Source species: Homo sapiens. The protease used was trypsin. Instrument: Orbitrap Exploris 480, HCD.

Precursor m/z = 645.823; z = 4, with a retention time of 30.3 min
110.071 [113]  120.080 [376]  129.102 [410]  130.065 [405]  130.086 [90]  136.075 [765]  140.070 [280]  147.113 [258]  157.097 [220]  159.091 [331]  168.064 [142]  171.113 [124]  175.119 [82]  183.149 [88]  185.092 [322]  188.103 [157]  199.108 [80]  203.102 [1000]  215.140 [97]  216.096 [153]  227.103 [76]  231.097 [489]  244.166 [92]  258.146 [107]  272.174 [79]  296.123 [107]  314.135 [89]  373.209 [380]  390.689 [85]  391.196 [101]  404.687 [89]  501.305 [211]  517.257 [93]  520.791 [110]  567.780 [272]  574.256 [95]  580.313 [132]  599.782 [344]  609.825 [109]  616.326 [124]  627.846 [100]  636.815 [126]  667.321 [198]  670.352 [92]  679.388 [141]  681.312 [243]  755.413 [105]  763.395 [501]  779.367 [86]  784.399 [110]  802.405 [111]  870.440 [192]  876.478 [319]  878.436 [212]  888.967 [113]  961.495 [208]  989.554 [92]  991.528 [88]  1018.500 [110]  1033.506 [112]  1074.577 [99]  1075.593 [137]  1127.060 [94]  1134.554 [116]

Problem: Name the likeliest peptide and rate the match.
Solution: TEPSEIM(ox)PHIYNYLIFDKPEK
Confidence: high, 98%
Also possible: n/a

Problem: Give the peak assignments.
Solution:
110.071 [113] [Imm-H]  120.080 [376] [Imm-F]  129.102 [410] [y1-H2O]  130.065 [405] [?]  130.086 [90] [y1-NH3]  136.075 [765] [Imm-Y]  140.070 [280] [?]  147.113 [258] [y1]  157.097 [220] [internal-PS-CO]  159.091 [331] [?]  168.064 [142] [?]  171.113 [124] [?]  175.119 [82] [?]  183.149 [88] [?]  185.092 [322] [internal-PS]  188.103 [157] [?]  199.108 [80] [internal-EP-CO]  203.102 [1000] [a2]  215.140 [97] [?]  216.096 [153] [?]  227.103 [76] [internal-EP]  231.097 [489] [b2]  244.166 [92] [?]  258.146 [107] [y2-H2O]  272.174 [79] [?]  296.123 [107] [internal-EPS-H2O]  314.135 [89] [internal-EPS]  373.209 [380] [y3]  390.689 [85] [?]  391.196 [101] [internal-IYN]  404.687 [89] [?]  501.305 [211] [y4]  517.257 [93] [?]  520.791 [110] [?]  567.780 [272] [?]  574.256 [95] [internal-PSEIM(ox)]  580.313 [132] [?]  599.782 [344] [?]  609.825 [109] [?]  616.326 [124] [y5]  627.846 [100] [?]  636.815 [126] [?]  667.321 [198] [?]  670.352 [92] [?]  679.388 [141] [?]  681.312 [243] [?]  755.413 [105] [?]  763.395 [501] [y6]  779.367 [86] [?]  784.399 [110] [?]  802.405 [111] [?]  870.440 [192] [?]  876.478 [319] [y7]  878.436 [212] [?]  888.967 [113] [y14 2+]  961.495 [208] [?]  989.554 [92] [y8]  991.528 [88] [?]  1018.500 [110] [?]  1033.506 [112] [?]  1074.577 [99] [?]  1075.593 [137] [?]  1127.060 [94] [y18 2+]  1134.554 [116] [?]

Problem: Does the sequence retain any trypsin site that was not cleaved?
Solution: None were missed.

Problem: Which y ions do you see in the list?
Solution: y1, y3, y4, y5, y6, y7, y8, y14 and y18.